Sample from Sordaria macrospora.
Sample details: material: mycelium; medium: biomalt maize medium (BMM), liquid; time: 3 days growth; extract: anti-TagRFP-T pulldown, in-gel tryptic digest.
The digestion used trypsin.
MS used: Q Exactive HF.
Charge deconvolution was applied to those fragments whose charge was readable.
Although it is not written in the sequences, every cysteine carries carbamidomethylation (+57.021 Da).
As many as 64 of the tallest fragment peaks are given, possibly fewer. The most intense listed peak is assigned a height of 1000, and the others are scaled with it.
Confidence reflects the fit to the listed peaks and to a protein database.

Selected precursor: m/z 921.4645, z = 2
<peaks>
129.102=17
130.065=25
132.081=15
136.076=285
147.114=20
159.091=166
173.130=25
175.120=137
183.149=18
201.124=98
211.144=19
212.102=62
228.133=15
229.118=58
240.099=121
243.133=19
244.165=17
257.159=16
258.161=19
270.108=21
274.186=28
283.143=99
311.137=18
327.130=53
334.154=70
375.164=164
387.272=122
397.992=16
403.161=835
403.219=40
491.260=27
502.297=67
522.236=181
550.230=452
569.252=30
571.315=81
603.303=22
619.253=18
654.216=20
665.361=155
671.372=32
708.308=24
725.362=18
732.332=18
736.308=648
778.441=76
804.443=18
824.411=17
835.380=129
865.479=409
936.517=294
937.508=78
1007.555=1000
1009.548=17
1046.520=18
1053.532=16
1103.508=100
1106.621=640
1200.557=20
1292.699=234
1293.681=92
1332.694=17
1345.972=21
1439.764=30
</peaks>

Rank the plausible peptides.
{"(-17.03)-QQYFWVAASLYDIVR": "99%"}

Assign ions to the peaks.
imm Y at 136.076, imm W at 159.091, int. SL-CO at 173.130, y1 at 175.120, int. SL at 201.124, a2 at 212.102, int. DI at 229.118, b2 at 240.099, y2-NH3 at 257.159, y2 at 274.186, int. YF-CO at 283.143, int. YF at 311.137, int. FW at 334.154, a3 at 375.164, y3 at 387.272, b3 at 403.161, y4 at 502.297, a4 at 522.236, b4 at 550.230, y5 at 665.361, b5 at 736.308, y6 at 778.441, b6 at 835.380, y7 at 865.479, y8 at 936.517, y9 at 1007.555, y10 at 1106.621, y11 at 1292.699, y12 at 1439.764

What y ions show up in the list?
y1, y2, y3, y4, y5, y6, y7, y8, y9, y10, y11 and y12.